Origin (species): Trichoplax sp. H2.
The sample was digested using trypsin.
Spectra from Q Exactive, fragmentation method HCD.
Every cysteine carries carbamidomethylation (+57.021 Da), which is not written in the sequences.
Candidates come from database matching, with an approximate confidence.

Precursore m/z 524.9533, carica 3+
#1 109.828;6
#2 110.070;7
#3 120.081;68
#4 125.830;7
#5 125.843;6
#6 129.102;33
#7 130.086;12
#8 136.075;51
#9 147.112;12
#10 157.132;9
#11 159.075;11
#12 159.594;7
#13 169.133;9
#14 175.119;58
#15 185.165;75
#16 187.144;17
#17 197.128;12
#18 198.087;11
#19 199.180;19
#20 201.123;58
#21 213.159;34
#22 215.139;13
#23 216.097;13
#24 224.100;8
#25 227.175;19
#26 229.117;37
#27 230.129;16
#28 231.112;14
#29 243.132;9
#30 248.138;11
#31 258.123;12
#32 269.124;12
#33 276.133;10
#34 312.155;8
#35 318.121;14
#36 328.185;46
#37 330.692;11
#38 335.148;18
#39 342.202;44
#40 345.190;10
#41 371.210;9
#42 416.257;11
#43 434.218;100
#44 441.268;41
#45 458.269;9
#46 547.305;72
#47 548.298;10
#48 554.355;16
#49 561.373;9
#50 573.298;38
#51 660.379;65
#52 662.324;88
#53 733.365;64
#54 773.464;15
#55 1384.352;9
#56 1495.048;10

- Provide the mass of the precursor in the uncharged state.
  Multiplying (m/z − 1.00728) by 3 gives a neutral mass of 1571.838 Da.

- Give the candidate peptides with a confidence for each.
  {"IVDLLASQADIVCR": 0.99}

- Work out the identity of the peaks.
  159.075: int. AS | 175.119: y1 | 185.165: a2 | 198.087: int. SQ-H2O | 199.180: int. LL-CO | 201.123: int. DL-CO | 213.159: b2 | 216.097: int. SQ | 227.175: int. LL | 229.117: int. DL | 318.121: y2-NH3 | 328.185: b3 | 335.148: y2 | 342.202: int. DLL | 434.218: y3 | 441.268: b4 | 547.305: y4 | 554.355: b5 | 662.324: y5 | 733.365: y6